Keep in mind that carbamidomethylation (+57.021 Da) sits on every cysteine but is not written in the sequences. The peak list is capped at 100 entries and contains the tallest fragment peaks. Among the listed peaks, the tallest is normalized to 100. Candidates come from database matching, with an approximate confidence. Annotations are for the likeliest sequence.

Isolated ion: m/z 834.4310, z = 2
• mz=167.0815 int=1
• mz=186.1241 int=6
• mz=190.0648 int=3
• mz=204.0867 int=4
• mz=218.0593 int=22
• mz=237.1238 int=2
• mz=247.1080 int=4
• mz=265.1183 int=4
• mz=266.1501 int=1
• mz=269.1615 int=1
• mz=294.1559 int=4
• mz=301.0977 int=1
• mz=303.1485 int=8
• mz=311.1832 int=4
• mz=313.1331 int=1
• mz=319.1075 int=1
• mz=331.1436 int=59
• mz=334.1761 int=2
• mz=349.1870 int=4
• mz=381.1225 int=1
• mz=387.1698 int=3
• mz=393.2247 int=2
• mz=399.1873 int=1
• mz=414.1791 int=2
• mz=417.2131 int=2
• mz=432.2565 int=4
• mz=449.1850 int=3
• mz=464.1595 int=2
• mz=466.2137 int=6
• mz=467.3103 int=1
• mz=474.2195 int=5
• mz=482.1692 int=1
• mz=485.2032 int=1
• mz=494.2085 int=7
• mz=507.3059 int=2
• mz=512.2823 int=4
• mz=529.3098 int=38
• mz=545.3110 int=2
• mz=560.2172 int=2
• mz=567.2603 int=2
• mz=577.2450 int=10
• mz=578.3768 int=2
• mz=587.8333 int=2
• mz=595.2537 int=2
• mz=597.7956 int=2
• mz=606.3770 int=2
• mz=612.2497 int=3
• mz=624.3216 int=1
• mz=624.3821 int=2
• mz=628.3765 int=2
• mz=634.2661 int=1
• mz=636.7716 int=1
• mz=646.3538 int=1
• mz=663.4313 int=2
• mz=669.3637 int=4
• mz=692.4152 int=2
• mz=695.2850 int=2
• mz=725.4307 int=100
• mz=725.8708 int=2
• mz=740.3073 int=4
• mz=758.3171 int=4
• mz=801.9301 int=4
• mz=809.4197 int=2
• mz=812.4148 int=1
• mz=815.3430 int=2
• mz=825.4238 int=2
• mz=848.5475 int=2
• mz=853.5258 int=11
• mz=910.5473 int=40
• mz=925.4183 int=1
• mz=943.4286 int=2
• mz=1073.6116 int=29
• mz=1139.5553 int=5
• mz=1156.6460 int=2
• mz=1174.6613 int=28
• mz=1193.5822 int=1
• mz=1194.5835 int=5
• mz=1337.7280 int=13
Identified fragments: [(432.2565, "y4"), (529.3098, "y5"), (628.3765, "y6"), (725.4307, "y7"), (853.5258, "y8"), (910.5473, "y9"), (1073.6116, "y10"), (1174.6613, "y11"), (587.8333, "y11++"), (1337.7280, "y12"), (669.3637, "y12++"), (218.0593, "b2"), (331.1436, "b3"), (494.2085, "b4"), (595.2537, "b5"), (758.3171, "b6"), (815.3430, "b7"), (943.4286, "b8"), (1139.5553, "b10"), (512.2823, "y5-NH3"), (1156.6460, "y11-H2O"), (313.1331, "b3-H2O"), (577.2450, "b5-H2O"), (740.3073, "b6-H2O"), (925.4183, "b8-H2O"), (190.0648, "a2"), (303.1485, "a3"), (466.2137, "a4"), (567.2603, "a5"), (825.4238, "parent-H2O++"), (186.1241, "int. GK"), (237.1238, "int. YT-CO"), (247.1080, "int. YT-H2O"), (265.1183, "int. YT"), (311.1832, "int. PGR"), (334.1761, "int. GLY"), (349.1870, "int. YGK"), (485.2032, "int. YTYG"), (507.3059, "int. PVPGR"), (606.3770, "int. PVPGRV")]
Best match: CGLYTYGKPVPGRVT - 99%
Mods: only the fixed ones
Error: -1.6 ppm
Share of listed intensity explained: 85%
Bonds covered: 10 of 14
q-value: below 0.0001
Measured neutral mass: 1666.847 Da
Residues whose order the peaks leave open: C1-G2, G12-T15

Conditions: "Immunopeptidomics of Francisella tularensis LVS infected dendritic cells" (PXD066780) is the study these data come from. The study identifies MHC class II peptides from Francisella tularensis presented by mouse bone marrow-derived dendritic cells infected with the LVS strain or its dsbA deletion mutant, with lipopolysaccharide-stimulated uninfected cells as controls. It also compares the proteomes of in vitro cultured LVS and LVS dsbA mutant bacteria by label-free quantitation. Sample preparation did not include digestion with a protease. The instrument was Q Exactive.